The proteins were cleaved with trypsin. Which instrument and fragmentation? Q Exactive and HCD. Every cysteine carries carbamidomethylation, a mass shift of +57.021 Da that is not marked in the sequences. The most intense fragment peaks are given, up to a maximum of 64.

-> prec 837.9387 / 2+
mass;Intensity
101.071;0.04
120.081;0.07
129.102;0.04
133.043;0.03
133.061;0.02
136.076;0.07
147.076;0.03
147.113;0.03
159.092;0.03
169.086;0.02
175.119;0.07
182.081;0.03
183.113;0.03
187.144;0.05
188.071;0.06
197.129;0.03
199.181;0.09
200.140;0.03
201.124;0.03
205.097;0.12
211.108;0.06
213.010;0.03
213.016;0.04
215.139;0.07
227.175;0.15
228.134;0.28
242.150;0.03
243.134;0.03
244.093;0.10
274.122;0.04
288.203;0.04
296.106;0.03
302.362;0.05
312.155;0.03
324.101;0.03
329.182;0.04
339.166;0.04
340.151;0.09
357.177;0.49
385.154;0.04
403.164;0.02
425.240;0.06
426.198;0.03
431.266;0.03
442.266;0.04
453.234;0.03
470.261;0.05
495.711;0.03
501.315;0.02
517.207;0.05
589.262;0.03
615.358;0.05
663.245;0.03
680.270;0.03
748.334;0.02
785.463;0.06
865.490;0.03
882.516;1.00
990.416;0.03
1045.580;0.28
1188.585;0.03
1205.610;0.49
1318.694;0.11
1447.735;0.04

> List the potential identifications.
LNEICYPGLNNVIR - 0.99

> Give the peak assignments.
Imm-C(cam) 133.04; Imm-Y 136.08; y1 175.12; a2 200.14; b2-17 211.11; internal-EI-28 215.14; b2 228.13; internal-EI 243.13; internal-NE 244.09; internal-IC 274.12; y2 288.20; internal-CY-28 296.11; internal-CY 324.10; a3 329.18; b3-18 339.17; b3-17 340.15; b3 357.18; internal-EIC-18 385.15; internal-EIC 403.16; a4 442.27; b4-17 453.23; b4 470.26; y4 501.32; internal-NEIC 517.21; y5 615.36; y7 785.46; y8-17 865.49; y8 882.52; y9 1045.58; y10-17 1188.59; y10 1205.61; y11 1318.69; y12 1447.74

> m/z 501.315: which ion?
The m/z 501.315 peak is y4, meaning the last 4 residues (NVIR), charge 1+.

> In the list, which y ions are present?
y1, y2, y4, y5, y7, y8, y9, y10, y11 and y12.

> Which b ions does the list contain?
b2, b3 and b4.

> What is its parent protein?
OmpA family protein (JBJ86_09025, A0AAN5T580), residues 140 to 153 (not unique: other genes encoding it, 1).